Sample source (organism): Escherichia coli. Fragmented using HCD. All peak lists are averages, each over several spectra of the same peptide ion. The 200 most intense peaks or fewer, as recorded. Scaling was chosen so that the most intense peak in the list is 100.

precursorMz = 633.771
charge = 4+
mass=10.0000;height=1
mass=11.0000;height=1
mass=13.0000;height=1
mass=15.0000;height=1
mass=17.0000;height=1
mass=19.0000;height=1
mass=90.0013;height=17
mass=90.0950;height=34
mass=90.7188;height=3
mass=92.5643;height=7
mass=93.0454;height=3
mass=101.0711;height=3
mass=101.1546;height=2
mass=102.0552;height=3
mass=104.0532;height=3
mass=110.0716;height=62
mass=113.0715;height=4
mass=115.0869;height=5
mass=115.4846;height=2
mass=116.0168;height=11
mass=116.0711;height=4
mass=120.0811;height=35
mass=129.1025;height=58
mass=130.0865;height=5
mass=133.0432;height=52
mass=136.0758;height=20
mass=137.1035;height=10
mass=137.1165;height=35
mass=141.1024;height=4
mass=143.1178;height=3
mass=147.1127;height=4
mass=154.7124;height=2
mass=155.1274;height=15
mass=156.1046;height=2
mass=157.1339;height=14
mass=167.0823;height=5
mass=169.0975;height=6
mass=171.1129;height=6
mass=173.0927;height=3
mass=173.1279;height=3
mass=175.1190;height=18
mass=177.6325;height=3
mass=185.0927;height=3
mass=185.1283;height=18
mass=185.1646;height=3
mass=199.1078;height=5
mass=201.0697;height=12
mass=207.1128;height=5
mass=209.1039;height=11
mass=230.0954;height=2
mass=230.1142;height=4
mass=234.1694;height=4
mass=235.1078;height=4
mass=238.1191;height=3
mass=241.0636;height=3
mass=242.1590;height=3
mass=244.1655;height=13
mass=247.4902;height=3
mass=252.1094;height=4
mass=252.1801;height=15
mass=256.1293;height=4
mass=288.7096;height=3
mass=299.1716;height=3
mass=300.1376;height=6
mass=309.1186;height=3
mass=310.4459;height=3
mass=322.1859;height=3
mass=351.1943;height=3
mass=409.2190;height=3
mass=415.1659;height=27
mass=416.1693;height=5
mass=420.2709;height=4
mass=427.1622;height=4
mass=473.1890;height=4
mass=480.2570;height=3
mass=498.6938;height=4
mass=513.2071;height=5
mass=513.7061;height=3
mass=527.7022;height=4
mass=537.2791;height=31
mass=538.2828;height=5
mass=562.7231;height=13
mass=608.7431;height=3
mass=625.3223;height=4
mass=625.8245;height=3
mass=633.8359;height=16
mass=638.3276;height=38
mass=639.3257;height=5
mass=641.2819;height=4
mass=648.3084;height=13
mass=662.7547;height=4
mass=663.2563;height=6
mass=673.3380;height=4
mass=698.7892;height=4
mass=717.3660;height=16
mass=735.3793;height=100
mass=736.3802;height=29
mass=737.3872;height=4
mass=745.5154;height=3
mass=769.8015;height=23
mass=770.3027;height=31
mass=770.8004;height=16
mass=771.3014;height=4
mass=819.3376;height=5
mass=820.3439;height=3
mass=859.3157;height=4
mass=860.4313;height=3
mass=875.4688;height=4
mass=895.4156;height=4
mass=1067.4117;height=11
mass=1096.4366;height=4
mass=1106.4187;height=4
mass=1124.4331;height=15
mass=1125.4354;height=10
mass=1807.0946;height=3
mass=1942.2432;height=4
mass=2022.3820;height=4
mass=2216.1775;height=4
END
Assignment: KSC(+57.02)QHCDHAPC(+57.02)VDVC(+57.02)PTGASFR (confidence 99%)
PTMs: carbamidomethylation on C3, carbamidomethylation on C11 and carbamidomethylation on C15 | Chemical formula: C102H158N34O34S4 | Calculated mass: 2531.0563 Da | Share of listed intensity explained: 47% | Organism: Escherichia coli | Stretches of unproven order: K1-H5, C6-D7, P10-C11, V12-D13
Ions assigned:
ion	m/z
y_1	175.1190
y_2	322.1859
y_3	409.2190
y_4	480.2570
y_5	537.2791
y_6	638.3276
y_7	735.3793
y_8	895.4156
b_5	641.2819
b_7	859.3157
b_8++	498.6938
b_9	1067.4117
b_11++	662.7547
b_13++	769.8015
b_14++	819.3376
y_7-H2O	717.3660
b_2-NH3	199.1078
internal TGA	230.1142
internal PTG-H2O	238.1191
internal PTG	256.1293
Q immonium	101.0711
H immonium	110.0716
F immonium	120.0811
C(cam) immonium	133.0432
y_5 iso1	538.2828
y_6 iso1	639.3257
b_11++ iso1	663.2563
y_7 iso1	736.3802
y_7 iso2	737.3872
b_13++ iso1	770.3027
b_13++ iso2	770.8004
b_13++ iso3	771.3014